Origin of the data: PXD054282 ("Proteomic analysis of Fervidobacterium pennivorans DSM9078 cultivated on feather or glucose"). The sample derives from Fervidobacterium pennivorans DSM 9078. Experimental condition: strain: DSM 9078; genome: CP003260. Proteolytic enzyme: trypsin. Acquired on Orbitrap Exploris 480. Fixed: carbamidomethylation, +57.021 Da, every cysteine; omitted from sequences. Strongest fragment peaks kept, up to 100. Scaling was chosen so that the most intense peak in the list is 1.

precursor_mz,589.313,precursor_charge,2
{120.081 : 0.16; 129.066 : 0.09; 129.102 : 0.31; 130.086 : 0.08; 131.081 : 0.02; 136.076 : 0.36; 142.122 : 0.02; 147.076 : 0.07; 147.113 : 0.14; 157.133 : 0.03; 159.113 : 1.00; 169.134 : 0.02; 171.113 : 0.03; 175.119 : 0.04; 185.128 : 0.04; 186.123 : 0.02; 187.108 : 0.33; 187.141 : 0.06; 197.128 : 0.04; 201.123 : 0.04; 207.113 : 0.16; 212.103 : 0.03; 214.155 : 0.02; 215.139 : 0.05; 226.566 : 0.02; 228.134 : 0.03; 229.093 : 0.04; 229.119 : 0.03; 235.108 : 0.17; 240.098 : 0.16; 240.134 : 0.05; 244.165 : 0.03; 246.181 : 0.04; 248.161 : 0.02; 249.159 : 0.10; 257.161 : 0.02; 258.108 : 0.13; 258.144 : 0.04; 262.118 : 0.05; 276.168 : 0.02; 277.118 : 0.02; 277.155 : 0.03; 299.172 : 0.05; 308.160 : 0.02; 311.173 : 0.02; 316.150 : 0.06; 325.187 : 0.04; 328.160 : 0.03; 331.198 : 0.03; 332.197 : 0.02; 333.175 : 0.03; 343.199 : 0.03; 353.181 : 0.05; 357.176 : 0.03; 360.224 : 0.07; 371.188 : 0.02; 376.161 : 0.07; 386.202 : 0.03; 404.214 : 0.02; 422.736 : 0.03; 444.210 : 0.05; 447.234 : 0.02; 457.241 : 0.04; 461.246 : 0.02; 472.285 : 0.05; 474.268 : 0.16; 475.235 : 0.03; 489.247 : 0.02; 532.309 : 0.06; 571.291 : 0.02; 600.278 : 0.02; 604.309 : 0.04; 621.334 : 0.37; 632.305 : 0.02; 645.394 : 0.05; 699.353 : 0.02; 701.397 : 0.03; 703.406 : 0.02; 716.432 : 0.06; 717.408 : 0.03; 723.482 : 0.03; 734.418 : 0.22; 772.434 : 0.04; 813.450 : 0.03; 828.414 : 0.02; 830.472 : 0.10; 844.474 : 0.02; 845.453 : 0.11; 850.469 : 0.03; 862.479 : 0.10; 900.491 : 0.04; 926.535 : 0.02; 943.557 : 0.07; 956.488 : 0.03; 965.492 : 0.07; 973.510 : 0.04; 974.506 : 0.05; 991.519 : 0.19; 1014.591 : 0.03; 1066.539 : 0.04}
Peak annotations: 120.081 immonium F, 129.102 y1-H2O, 130.086 y1-NH3, 147.113 y1, 159.113 a2, 187.108 b2, 201.123 internal VE-CO, 229.093 internal NN, 229.119 internal VE, 240.098 internal EQ-H2O, 246.181 y2, 258.108 internal EQ, 262.118 internal FN, 311.173 y5++, 316.150 b3, 328.160 internal NNV, 343.199 y3-NH3, 357.176 internal VEQ, 360.224 y3, 376.161 internal FNN, 444.210 b4, 457.241 y4-NH3, 474.268 y4, 489.247 internal IFNN, 604.309 y5-NH3, 621.334 y5, 734.418 y6, 845.453 y7-NH3, 862.479 y7, 973.510 y8-H2O, 974.506 y8-H2O 13C, 991.519 y8
First choice: SVEQIFNNVK (0.99)
Bond coverage: 8 of 9
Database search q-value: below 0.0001
From protein: Metal-dependent carboxypeptidase (Ferpe_0864, H9UBT5)
Residues: 159-168
Organism: Fervidobacterium pennivorans
Neutral mass: 1176.611 Da